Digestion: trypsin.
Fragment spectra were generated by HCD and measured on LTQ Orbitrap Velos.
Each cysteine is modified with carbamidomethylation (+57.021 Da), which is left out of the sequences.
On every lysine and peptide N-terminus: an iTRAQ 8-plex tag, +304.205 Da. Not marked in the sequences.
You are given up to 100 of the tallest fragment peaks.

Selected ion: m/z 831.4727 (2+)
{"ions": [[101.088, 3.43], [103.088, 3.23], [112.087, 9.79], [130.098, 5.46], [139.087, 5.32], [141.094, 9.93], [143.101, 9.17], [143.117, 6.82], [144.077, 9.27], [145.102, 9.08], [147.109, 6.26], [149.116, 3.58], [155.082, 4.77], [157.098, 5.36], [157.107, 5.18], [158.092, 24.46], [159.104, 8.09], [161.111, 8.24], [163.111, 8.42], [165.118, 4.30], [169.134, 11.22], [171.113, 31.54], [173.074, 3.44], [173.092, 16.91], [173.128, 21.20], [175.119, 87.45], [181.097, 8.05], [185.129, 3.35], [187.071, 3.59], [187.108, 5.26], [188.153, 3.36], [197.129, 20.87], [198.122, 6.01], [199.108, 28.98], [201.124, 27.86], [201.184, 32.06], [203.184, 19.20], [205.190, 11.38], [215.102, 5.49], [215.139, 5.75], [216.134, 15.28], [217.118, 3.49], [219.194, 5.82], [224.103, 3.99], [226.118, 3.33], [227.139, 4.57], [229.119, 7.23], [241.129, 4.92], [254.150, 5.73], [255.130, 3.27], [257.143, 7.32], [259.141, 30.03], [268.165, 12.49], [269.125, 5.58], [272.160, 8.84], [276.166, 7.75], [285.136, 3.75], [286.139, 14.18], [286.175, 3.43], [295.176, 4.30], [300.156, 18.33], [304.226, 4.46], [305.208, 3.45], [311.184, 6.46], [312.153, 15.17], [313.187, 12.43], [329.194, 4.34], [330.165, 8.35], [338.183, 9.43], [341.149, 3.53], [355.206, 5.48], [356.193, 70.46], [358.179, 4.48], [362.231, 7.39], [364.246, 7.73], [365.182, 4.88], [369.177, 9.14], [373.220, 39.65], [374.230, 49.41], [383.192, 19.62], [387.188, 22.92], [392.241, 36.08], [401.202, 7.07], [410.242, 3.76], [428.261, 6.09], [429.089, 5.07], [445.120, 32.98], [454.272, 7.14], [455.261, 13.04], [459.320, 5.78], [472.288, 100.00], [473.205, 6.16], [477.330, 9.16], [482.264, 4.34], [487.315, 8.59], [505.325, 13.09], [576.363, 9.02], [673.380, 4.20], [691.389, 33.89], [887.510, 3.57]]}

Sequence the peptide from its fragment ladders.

The neutral mass calculated from the precursor m/z 831.4727 and charge 2+ is 1660.931 Da.

Here is the y series, read from the C-terminus and starting from water plus a proton (19.018):
y1 175.119: +156.101 = R
y2 276.166: +101.047 = T
y3 373.220: +97.054 = P
y4 472.288: +99.068 = V
From the final y ion to the whole peptide (MH+): 1189.65 = a stretch that the mass alone does not identify

With a proton (1.007) as the starting point, the b ladder from the N-terminus reads:
b1 392.241: +391.234 = S with the terminal +304.21
b2 505.325: +113.084 = L/I
b3 576.363: +71.038 = A
b4 691.389: +115.026 = D

Joining the ladders at b 691.389 and y 472.288: 499.27 = a stretch that the mass alone does not identify

These singly charged ions give only part of the sequence: SLAD<gap 499.27>VPTR. Leu and Ile weigh the same, so both are written L.

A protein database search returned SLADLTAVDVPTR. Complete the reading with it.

499.27 Da is LTAVD, whose residues add up to 499.264.
Whole peptide: calculated 1660.930 Da, measured 1660.931.

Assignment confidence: 99%
Identified fragments: R-NH3 immonium 112.087, y1-H2O 157.107, y1-NH3 158.092, y1 175.119, internal-TAV-H2O 254.150, y2-NH3 259.141, internal-LTA-H2O 268.165, internal-TAV 272.160, y2 276.166, internal-AVD 286.139, internal-LTA 286.175, internal-LAD 300.156, intact tag 305.208, internal-DVP 312.153, internal-DLT 330.165, y3-H2O 355.206, y3-NH3 356.193, a1 364.246, y3 373.220, internal-TAVD 387.188, b1 392.241, internal-ADLT 401.202, y4-H2O 454.272, y4-NH3 455.261, y4 472.288, a2 477.330, b2-H2O 487.315, b2 505.325, b3 576.363, b4-H2O 673.380, b4 691.389, b6-H2O 887.510